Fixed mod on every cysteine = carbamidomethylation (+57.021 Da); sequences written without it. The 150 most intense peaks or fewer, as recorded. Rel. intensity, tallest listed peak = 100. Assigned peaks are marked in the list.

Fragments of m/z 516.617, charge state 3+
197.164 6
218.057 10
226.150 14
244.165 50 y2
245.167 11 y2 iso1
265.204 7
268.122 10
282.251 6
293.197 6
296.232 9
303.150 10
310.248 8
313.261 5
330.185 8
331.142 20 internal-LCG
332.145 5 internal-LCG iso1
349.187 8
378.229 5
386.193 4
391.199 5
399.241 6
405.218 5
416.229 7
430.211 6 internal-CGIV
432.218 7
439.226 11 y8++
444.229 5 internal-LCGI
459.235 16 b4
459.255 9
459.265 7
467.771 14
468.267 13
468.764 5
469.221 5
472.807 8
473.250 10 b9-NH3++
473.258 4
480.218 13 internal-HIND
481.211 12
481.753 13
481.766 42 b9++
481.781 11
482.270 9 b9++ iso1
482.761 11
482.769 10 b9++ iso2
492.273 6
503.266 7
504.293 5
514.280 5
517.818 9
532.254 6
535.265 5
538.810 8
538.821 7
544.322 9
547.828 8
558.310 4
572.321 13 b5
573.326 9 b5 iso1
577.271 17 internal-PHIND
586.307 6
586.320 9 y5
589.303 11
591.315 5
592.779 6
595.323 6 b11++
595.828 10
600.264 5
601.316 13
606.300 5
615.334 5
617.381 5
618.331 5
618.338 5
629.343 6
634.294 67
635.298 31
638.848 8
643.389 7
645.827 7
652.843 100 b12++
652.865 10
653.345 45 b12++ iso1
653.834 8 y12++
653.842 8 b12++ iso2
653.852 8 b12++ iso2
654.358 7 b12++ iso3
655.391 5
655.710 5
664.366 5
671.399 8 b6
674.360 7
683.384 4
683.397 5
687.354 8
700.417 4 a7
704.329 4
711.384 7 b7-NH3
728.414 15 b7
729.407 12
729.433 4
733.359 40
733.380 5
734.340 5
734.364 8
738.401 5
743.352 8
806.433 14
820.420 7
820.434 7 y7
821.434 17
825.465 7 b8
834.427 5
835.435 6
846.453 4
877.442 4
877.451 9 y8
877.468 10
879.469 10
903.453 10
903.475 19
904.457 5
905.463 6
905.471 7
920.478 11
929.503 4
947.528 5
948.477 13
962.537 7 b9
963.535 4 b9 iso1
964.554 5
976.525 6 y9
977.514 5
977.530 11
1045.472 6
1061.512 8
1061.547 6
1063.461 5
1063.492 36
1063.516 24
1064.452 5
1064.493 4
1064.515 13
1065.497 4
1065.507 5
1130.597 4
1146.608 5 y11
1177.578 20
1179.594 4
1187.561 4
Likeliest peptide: KLCGIVGPHINDPK
Match probability: 99%
PTMs: only the fixed ones
Explained intensity: 34%
Backbone bonds with an ion: 10 of 13
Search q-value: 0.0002
Protein match: ornithine aminotransferase (NEF87_004673, A0ABY6HXY3)
Position in protein: 90-103
Species: Candidatus Lokiarchaeum

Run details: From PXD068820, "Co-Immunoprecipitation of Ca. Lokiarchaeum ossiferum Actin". Organism of origin: Candidatus Lokiarchaeum ossiferum. Experimental condition: material: formaldehyde-crosslinked cell lysate; treatment: anti-Lokiactin antibody pull-down; extract: immunoprecipitation, on-bead digest. For digestion, trypsin was used. The mass spectrometer used for acquisition was timsTOF HT.